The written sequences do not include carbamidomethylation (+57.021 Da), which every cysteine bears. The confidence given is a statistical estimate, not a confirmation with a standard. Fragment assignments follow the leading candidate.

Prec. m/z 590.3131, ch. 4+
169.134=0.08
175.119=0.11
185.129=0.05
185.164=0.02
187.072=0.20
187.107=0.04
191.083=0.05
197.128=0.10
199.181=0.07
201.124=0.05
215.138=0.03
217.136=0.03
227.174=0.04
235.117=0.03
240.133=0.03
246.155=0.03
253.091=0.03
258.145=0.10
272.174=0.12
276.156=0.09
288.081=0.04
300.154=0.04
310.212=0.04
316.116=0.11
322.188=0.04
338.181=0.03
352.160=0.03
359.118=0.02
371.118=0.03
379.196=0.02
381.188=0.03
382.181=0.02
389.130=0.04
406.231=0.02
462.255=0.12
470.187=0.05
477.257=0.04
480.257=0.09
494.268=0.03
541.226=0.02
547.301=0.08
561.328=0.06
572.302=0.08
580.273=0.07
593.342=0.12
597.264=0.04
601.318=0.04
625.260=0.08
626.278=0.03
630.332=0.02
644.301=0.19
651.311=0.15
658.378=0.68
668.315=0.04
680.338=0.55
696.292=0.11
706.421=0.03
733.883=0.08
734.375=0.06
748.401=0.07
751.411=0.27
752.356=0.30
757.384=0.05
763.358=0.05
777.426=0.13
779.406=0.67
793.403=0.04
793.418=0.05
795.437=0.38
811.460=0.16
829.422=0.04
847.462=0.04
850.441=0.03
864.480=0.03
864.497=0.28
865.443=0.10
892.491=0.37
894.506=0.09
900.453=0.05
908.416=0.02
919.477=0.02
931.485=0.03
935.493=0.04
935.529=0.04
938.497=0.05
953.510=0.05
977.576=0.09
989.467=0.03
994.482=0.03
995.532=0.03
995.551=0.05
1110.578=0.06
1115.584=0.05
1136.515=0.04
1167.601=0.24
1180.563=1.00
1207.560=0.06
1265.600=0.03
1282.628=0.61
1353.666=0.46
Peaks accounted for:
ion	m/z
y2+ +EK	276.156
y4+ +SV	462.255
y5+ +V	561.328
y6+ +P	658.378
y7+ +H	795.437
y8+ +V	894.506
y9+ +T	995.551
y10+ +D	1110.578
y11+ +G	1167.601
y12+ +N[+0.9840]	1282.628
y13+ +A	1353.666
y14++ +L	733.883
y21+++	748.401
b2+ +DA	187.072
b3+ +I	300.154
b6+ +KHD	680.338
b7+ +V	779.406
b8+ +I	892.491
y2-H2O+	258.145
y7-H2O+	777.426
y12-NH3+	1265.600
b5-H2O+	547.301
a7+	751.411
a8+	864.497
internal PV-CO	169.134
internal AI	185.129
internal VS	187.107
internal PV	197.128
internal IL-CO	199.181
internal TV	201.124
internal IL	227.174
internal HP	235.117
internal HD	253.091
internal N[+0.9840]GD	288.081
internal TVH	338.181
internal HDV	352.160
internal AN[+0.9840]GD	359.118
internal KHD	381.188
internal N[+0.9840]GDT	389.130
internal KHDV	480.257
Peptide: DAIKHDVILAN[+0.9840]GDTVHPVSVEK
ID confidence: 0.99
Matched intensity: 59% | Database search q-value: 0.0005 | Protein: Bifunctional IPC transferase and DIPP synthase (spsI2, A0ABY3YVY7) | Neutral mass: 2357.223 Da | Residues the ladder does not order: K4-D6, S19-V20, E21-K22

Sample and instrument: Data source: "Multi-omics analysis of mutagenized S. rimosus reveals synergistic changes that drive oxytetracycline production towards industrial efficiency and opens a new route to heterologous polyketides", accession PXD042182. The sample comes from Streptomyces rimosus subsp. rimosus. Sample conditions: material: cells. Digested with trypsin. The instrument was Q Exactive HF. Processing: isotope clusters collapsed and converted to charge 1; other peaks left as measured.